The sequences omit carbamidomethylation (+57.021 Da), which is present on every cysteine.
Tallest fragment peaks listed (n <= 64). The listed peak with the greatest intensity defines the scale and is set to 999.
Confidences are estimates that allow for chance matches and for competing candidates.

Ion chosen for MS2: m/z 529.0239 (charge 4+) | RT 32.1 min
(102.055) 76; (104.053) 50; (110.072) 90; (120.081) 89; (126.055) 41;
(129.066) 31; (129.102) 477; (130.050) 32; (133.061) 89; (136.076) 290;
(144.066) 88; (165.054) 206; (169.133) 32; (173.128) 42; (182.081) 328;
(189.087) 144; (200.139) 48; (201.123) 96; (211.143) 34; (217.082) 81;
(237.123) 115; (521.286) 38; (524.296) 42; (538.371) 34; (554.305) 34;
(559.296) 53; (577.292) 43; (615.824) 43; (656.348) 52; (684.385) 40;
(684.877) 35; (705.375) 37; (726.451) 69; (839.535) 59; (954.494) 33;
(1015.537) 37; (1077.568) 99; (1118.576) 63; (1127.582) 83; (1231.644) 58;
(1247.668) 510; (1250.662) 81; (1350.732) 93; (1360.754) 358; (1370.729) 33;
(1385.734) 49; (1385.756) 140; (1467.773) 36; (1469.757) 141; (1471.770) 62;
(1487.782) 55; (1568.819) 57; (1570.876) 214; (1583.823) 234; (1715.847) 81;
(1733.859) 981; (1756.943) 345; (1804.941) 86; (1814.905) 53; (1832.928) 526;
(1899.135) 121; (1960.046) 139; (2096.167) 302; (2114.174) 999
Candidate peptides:
#1 TYTEHAKRKTVTAMDVVY | low, 60%
Assignments: imm. E = 102.055; imm. M = 104.053; imm. H = 110.072; imm. Y = 136.076; y1+ = 182.081; a2+ = 237.123; b13-H2O+ = 1469.757; b13+ = 1487.782; b15-H2O+ = 1715.847; b15+ = 1733.859; a16+ = 1804.941; b16-H2O+ = 1814.905; b16+ = 1832.928

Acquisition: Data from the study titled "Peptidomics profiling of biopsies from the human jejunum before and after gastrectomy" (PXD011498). The analysed material came from Homo sapiens. Sample details: material: jejunum biopsy tissue; extract: peptides, guanidine HCl homogenate, acetonitrile precipitation, HLB solid phase extraction, reduced and alkylated. Prep note: protease digestion skipped. The experiment used Q Exactive as its mass spectrometer.